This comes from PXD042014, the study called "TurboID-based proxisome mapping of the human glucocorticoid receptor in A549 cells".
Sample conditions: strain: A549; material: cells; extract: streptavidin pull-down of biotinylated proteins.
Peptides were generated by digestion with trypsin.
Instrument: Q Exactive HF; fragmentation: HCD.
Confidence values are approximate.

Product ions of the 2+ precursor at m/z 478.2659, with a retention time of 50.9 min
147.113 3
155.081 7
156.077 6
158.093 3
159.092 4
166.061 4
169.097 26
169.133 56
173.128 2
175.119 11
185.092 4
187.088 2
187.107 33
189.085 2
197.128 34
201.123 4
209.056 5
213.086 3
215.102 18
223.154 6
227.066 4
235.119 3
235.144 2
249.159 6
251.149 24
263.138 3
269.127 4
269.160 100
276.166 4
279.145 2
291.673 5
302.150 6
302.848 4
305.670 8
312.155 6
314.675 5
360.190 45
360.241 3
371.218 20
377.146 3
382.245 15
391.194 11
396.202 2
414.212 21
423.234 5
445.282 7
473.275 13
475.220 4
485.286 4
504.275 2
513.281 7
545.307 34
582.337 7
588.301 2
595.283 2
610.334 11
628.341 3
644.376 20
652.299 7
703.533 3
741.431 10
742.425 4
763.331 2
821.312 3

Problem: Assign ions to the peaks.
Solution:
269.160  y_2
360.190  internal PVY
545.307  y_4
187.107  a_2
251.149  y_2-H2O
414.212  internal YIH
371.218  y_6²⁺
644.376  y_5
215.102  b_2
382.245  y_3
473.275  internal PVYI
610.334  internal PVYIH
741.431  y_6
513.281  internal VYIH
312.155  b_3
475.220  internal DPVY

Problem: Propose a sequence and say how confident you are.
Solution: VDPVYIHL (firm)

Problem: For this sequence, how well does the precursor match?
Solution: We calculate m/z 478.2660, so the error is -0.2 ppm.

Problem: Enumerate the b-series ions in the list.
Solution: b2 and b3.